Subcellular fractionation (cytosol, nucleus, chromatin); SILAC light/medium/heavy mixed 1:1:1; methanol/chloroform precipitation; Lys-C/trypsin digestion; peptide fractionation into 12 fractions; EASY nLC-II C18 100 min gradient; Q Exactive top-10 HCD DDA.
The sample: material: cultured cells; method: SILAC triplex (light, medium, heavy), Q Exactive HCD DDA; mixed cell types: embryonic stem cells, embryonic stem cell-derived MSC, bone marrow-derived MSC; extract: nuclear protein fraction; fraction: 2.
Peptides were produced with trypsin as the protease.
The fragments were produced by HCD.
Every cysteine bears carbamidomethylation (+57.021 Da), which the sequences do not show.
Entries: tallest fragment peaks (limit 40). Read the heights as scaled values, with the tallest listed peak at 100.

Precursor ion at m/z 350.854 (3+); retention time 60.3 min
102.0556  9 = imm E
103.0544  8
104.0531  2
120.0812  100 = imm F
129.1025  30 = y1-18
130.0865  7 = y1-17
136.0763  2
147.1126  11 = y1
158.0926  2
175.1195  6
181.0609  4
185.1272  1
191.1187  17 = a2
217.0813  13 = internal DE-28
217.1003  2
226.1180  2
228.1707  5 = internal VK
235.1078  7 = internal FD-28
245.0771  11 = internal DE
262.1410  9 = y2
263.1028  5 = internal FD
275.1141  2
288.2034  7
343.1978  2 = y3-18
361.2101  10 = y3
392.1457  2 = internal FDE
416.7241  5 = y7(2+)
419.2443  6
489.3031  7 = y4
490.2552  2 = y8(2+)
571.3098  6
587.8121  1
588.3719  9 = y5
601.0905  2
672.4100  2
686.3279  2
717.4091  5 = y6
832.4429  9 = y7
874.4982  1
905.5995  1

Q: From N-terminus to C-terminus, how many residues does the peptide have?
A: The peptide is 9 residues long.

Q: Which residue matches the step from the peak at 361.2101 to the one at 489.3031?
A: Delta = 128.0930; match: lysine (K) (residue mass 128.0950).

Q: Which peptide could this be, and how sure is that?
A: AFDEVKVDK, probability 0.99

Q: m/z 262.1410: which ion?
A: The peak at m/z 262.1410 comes from y2, that is, the last 2 residues (DK), charge 1+.

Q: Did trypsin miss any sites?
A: Cleavage did not occur after K6; the total is 1.

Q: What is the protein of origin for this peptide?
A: Pleckstrin homology domain-containing family O member 2 (PLEKHO2, Q8TD55), residues 125 to 133.